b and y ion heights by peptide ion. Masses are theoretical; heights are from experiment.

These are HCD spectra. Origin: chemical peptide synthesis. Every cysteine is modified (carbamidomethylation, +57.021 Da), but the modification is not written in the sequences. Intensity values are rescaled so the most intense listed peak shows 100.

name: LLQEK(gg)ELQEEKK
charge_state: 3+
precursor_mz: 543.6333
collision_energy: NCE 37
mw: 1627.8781
masses: [147.113, 227.175, 275.208, 355.234, 387.721, 404.250, 533.293, 573.312, 613.325, 637.833, 661.352, 758.404, 774.436, 903.478, 1145.616, 1274.659]
heights: [91, 54, 100, 9, 10, 39, 80, 22, 10, 12, 61, 18, 79, 73, 25, 23]
annotation: ["y1", "b2", "y2", "b3", "y6^2", "y3", "y4", "y8^2", "b9^2", "y9^2", "y5", "y11^2", "y6", "y7", "y8", "y9"]

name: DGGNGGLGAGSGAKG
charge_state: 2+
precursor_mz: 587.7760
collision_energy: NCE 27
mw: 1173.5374
masses: [173.056, 204.134, 230.077, 275.171, 332.193, 344.120, 401.142, 419.225, 458.163, 473.241, 476.246, 501.752, 530.263, 547.283, 571.247, 604.305, 628.269, 699.306, 717.389, 774.410, 831.432, 945.475, 971.418, 1002.496]
heights: [11, 14, 10, 4, 11, 14, 6, 6, 4, 5, 30, 4, 3, 16, 6, 100, 1, 3, 24, 28, 44, 8, 3, 2]
annotation: ["b2", "y2", "b3", "y3", "y4", "b4", "b5", "y5", "b6", "y12^2", "y6", "y13^2", "y14^2", "y7", "b7", "y8", "b8", "b9", "y9", "y10", "y11", "y12", "b13", "y13"]

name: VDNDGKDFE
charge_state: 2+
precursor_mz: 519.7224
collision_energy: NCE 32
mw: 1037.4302
masses: [148.060, 215.103, 295.129, 329.146, 410.156, 412.675, 444.173, 446.196, 538.251, 595.272, 710.299, 744.316, 824.342, 891.384, 939.369]
heights: [61, 92, 13, 7, 3, 2, 6, 2, 15, 67, 43, 16, 79, 7, 100]
annotation: ["y1", "b2", "y2", "b3", "y3", "y7^2", "b4", "b8^2", "y4", "y5", "y6", "b7", "y7", "b8", "y8"]

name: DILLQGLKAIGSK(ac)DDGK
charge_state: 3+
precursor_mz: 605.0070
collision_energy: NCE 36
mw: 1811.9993
masses: [147.113, 204.134, 229.118, 319.161, 342.202, 434.188, 530.785, 604.294, 615.838, 679.867, 691.326, 736.409, 748.347, 792.951, 861.431, 932.468, 952.583, 1060.563, 1230.669]
heights: [21, 43, 86, 26, 35, 18, 20, 8, 15, 15, 17, 31, 100, 50, 50, 64, 6, 36, 19]
annotation: ["y1", "y2", "b2", "y3", "b3", "y4", "y10^2", "y5", "y12^2", "y13^2", "y6", "y14^2", "y7", "y15^2", "y8", "y9", "b9", "y10", "y12"]

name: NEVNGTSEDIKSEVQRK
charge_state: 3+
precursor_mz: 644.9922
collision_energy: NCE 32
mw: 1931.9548
masses: [147.113, 244.093, 303.214, 343.161, 373.711, 431.272, 437.759, 457.204, 494.301, 530.341, 551.814, 616.336, 659.383, 659.852, 710.376, 738.886, 746.416, 795.908, 845.442, 874.510, 909.963, 987.595, 1102.621, 1231.664, 1318.696]
heights: [5, 82, 3, 28, 2, 5, 4, 1, 9, 9, 4, 4, 6, 18, 13, 46, 26, 100, 74, 16, 3, 11, 6, 2, 4]
annotation: ["y1", "b2", "y2", "b3", "y6^2", "y3", "y7^2", "b4", "y8^2", "y4", "y9^2", "y10^2", "y5", "y11^2", "y12^2", "y13^2", "y6", "y14^2", "y15^2", "y7", "y16^2", "y8", "y9", "y10", "y11"]

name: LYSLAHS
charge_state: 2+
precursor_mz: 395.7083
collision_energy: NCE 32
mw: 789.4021
masses: [243.109, 277.155, 314.146, 364.187, 427.230, 514.262, 677.325]
heights: [100, 10, 40, 8, 20, 62, 26]
annotation: ["y2", "b2", "y3", "b3", "y4", "y5", "y6"]

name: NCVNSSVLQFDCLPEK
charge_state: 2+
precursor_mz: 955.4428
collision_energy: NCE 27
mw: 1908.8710
masses: [147.113, 275.081, 276.155, 373.208, 374.149, 486.292, 488.192, 575.224, 646.323, 662.256, 761.350, 874.409, 908.418, 1002.467, 1036.477, 1149.561, 1248.629, 1335.661, 1422.693, 1536.736, 1635.805]
heights: [7, 100, 4, 98, 60, 12, 19, 13, 21, 3, 30, 5, 43, 5, 42, 76, 25, 32, 33, 53, 19]
annotation: ["y1", "b2", "y2", "y3", "b3", "y4", "b4", "b5", "y5", "b6", "y6", "b8", "y7", "b9", "y8", "y9", "y10", "y11", "y12", "y13", "y14"]

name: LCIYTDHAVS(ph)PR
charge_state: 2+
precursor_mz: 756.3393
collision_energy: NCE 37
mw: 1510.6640
masses: [175.119, 272.172, 274.122, 387.206, 609.276, 651.317, 903.403, 974.440]
heights: [29, 96, 100, 15, 4, 8, 6, 7]
annotation: ["y1", "y2", "b2", "b3", "y5", "b5", "b7", "b8"]

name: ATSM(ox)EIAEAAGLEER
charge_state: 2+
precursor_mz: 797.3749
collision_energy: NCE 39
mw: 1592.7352
masses: [173.092, 175.119, 260.124, 304.162, 407.159, 433.204, 536.202, 546.288, 603.310, 674.347, 745.384, 874.427, 945.464, 1058.548, 1187.590]
heights: [11, 58, 4, 58, 6, 12, 7, 5, 29, 31, 57, 38, 100, 37, 20]
annotation: ["b2", "y1", "b3", "y2", "b4", "y3", "b5", "y4", "y5", "y6", "y7", "y8", "y9", "y10", "y11"]

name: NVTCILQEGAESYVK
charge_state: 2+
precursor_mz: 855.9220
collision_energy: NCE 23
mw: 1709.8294
masses: [147.113, 214.119, 246.181, 315.166, 475.197, 496.277, 588.281, 625.319, 696.356, 701.365, 749.366, 753.378, 829.424, 882.420, 958.466, 1010.479, 1123.563, 1236.647, 1396.678, 1497.725, 1564.731]
heights: [20, 41, 18, 16, 18, 18, 38, 23, 15, 33, 100, 55, 17, 68, 15, 72, 89, 39, 46, 50, 18]
annotation: ["y1", "b2", "y2", "b3", "b4", "y4", "b5", "y5", "y6", "b6", "y13^2", "y7", "b7", "y8", "b8", "y9", "y10", "y11", "y12", "y13", "b14"]

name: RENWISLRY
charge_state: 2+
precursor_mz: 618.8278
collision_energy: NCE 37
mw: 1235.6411
masses: [182.081, 286.151, 293.640, 338.182, 393.698, 400.194, 451.266, 528.291, 538.298, 586.273, 651.382, 699.357, 786.389, 837.462, 899.473, 951.505, 1080.547]
heights: [39, 30, 7, 18, 14, 34, 18, 61, 36, 100, 41, 80, 100, 36, 68, 66, 57]
annotation: ["y1", "b2", "b4^2", "y2", "b6^2", "b3", "y3", "b8^2", "y4", "b4", "y5", "b5", "b6", "y6", "b7", "y7", "y8"]

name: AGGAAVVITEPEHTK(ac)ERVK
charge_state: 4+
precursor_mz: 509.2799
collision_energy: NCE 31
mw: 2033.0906
masses: [129.066, 147.113, 186.087, 257.124, 328.162, 389.216, 402.282, 427.230, 470.272, 526.298, 531.325, 534.793, 583.320, 647.841, 698.365, 701.430, 754.907, 802.478, 804.441, 853.975, 939.537, 1068.580, 1165.632]
heights: [6, 4, 6, 12, 23, 2, 3, 40, 12, 18, 2, 3, 100, 15, 83, 4, 49, 8, 20, 4, 6, 1, 9]
annotation: ["b2", "y1", "b3", "b4", "b5", "y9^3", "y3", "b6", "y7^2", "b7", "y4", "y8^2", "y9^2", "y10^2", "y11^2", "y5", "y12^2", "y6", "y13^2", "y14^2", "y7", "y8", "y9"]